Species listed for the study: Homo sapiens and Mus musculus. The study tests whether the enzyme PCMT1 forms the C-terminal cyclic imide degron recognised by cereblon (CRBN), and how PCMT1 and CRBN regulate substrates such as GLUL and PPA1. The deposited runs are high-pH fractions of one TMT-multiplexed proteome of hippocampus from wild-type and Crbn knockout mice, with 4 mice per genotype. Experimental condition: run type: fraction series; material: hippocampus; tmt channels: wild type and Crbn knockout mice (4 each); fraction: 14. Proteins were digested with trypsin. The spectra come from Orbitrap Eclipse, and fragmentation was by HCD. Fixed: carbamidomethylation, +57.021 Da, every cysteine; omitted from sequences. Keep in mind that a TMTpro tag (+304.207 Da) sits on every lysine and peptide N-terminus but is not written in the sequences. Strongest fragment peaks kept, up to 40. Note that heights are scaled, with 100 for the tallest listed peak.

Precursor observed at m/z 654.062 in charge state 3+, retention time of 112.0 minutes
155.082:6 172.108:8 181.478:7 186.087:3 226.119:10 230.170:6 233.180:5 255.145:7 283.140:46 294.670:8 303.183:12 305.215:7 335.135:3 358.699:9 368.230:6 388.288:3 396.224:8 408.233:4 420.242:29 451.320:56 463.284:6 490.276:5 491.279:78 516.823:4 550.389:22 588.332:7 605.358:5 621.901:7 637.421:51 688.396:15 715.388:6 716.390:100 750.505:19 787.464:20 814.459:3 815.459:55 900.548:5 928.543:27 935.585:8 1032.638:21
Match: DAPQVLPGQLSVK [99%]
Order not fixed by the main ion series: G8-Q9
Fragment annotation:
* 451.320 = y(1)+
* 550.389 = y(2)+
* 637.421 = y(3)+
* 750.505 = y(4)+
* 935.585 = y(6)+
* 1032.638 = y(7)+
* 516.823 = y(7)++
* 420.242 = b(1)+
* 491.279 = b(2)+
* 588.332 = b(3)+
* 716.390 = b(4)+
* 815.459 = b(5)+
* 928.543 = b(6)+
* 463.284 = a(2)+
* 688.396 = a(4)+
* 787.464 = a(5)+
* 900.548 = a(6)+
* 155.082 = int(PG)
* 186.087 = int(GQ)
* 226.119 = int(PQ)
* 283.140 = int(PGQ)
* 396.224 = int(APQV)
* 305.215 = intact tag